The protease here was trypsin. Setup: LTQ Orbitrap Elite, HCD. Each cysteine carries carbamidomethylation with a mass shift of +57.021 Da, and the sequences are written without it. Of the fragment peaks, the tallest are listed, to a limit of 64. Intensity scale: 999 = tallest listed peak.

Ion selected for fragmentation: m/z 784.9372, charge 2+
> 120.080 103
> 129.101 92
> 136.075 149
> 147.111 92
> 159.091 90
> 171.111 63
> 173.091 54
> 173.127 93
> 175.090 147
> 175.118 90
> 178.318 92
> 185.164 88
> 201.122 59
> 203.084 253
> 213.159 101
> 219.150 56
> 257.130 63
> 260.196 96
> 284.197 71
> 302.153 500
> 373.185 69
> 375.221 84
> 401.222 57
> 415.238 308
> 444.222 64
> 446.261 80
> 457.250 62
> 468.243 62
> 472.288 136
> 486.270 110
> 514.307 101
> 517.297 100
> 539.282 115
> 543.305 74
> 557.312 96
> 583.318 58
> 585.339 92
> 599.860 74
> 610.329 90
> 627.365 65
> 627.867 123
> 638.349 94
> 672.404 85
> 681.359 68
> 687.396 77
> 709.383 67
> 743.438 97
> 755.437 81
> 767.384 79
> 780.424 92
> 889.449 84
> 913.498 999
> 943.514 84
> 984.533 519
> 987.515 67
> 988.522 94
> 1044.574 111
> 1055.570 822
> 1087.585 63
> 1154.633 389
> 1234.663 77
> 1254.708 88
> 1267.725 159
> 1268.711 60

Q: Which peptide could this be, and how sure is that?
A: AMVLVAAPEGIAAVEK
Est. probability: 99%

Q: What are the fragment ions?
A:
147.11 → y1 +K
375.22 → y3 +VE
446.26 → y4 +A
517.30 → y5 +A
687.40 → y7 +GI
913.50 → y9 +PE
457.25 → y9²⁺
984.53 → y10 +A
1055.57 → y11 +A
1154.63 → y12 +V
1267.73 → y13 +L
203.08 → b2 +AM
302.15 → b3 +V
415.24 → b4 +L
514.31 → b5 +V
585.34 → b6 +A
129.10 → y1-H2O
175.09 → a2
171.11 → internal VA
185.16 → internal VL-CO
213.16 → internal VL
284.20 → internal LVA
468.24 → internal PEGIA
539.28 → internal PEGIAA